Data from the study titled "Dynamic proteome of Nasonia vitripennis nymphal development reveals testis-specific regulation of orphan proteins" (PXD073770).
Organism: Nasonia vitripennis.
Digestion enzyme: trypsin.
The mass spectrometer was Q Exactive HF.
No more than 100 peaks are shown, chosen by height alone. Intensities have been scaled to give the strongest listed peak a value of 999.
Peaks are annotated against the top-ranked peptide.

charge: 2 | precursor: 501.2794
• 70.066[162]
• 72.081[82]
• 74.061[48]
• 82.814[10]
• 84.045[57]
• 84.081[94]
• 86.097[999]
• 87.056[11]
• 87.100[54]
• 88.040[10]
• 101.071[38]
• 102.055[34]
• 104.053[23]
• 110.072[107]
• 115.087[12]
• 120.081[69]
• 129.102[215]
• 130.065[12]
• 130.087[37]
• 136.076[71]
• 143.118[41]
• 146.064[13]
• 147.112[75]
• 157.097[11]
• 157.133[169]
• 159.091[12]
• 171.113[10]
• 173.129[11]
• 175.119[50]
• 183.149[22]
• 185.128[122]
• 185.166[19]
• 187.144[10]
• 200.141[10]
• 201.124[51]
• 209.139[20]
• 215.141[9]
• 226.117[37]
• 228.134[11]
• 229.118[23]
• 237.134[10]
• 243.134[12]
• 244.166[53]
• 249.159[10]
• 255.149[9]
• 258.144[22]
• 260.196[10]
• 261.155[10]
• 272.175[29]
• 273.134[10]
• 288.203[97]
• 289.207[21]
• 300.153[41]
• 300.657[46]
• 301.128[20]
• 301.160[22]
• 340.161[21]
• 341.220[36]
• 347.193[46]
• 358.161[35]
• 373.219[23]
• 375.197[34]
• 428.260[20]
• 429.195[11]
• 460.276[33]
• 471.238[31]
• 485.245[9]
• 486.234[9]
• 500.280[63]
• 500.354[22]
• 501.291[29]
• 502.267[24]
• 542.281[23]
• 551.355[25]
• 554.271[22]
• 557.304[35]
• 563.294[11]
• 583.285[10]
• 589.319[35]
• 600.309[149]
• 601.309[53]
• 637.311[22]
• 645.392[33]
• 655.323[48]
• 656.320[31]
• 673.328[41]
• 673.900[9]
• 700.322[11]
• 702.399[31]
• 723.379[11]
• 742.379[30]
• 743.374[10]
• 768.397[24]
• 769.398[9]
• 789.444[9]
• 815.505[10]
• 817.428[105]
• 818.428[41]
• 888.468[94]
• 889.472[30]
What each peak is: 147.11: y1 +K, 347.19: y3 +AE, 460.28: y4 +L, 589.32: y5 +E, 702.40: y6 +L, 817.43: y7 +D, 888.47: y8 +A, 185.13: b2 +IA, 300.15: b3 +D, 542.28: b5 +LE, 129.10: y1-H2O, 130.09: y1-NH3, 258.14: y2-H2O, 157.13: a2, 201.12: internal-DL-CO, 215.14: internal-LE-CO, 229.12: internal-DL, 243.13: internal-LE, 358.16: internal-DLE, 429.20: internal-ADLE, 84.05: immonium E-H2O, 84.08: immonium K-NH3, 86.10: immonium L/I, 88.04: immonium D, 102.06: immonium E, 87.10: immonium L/I 13C, 818.43: y7 13C, 889.47: y8 13C
Peptide candidates:
- IADLELAEK, almost certain
Precursor mass error: +0.2 ppm; Bond coverage: 7 of 8; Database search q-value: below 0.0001; Protein: T-complex protein 1 subunit beta (A0A7M7LNN9); Residues: 263-271; Species: Nasonia vitripennis; Neutral mass: 1000.544 Da; Residues whose order the peaks leave open: A7-E8
Probable co-eluting peptide: HYGLTTIIPQNNK, 3+, precursor 500.27. Ions: 261.16: y2, 301.13: b2, 375.20: y3, 471.24: b4, 600.31: y5, 673.33: b6